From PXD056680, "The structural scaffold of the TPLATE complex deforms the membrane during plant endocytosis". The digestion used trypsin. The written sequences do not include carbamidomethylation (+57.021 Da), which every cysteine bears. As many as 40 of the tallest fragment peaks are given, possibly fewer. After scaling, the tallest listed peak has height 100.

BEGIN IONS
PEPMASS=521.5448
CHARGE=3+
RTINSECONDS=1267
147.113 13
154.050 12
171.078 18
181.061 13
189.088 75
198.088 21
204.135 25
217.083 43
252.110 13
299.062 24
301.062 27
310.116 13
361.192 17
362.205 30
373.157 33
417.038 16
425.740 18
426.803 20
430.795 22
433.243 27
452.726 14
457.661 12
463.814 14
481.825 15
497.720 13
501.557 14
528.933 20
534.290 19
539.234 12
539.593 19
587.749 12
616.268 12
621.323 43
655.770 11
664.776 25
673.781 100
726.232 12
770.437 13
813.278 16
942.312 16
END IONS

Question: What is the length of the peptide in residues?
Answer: It has 16 residues.

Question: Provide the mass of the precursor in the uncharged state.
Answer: 1561.613 Da; that is (m/z − 1.00728) times 3.

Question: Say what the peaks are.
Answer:
mz,ion
147.113,y1
189.088,a2
204.135,y2
217.083,b2
310.116,internal-N[Deamidated]GH
362.205,y4
433.243,y5
534.290,y6
587.749,y12^2+
616.268,y13^2+
621.323,y7
664.776,y14-H2O^2+
673.781,y14^2+
942.312,b9

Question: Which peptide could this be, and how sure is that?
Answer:
1. SEN[Deamidated]GHDDGESTASAGK: 0.99

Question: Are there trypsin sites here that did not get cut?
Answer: Zero missed sites.

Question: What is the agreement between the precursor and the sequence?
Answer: Compared with the calculated m/z (521.5449), the error amounts to -0.2 ppm.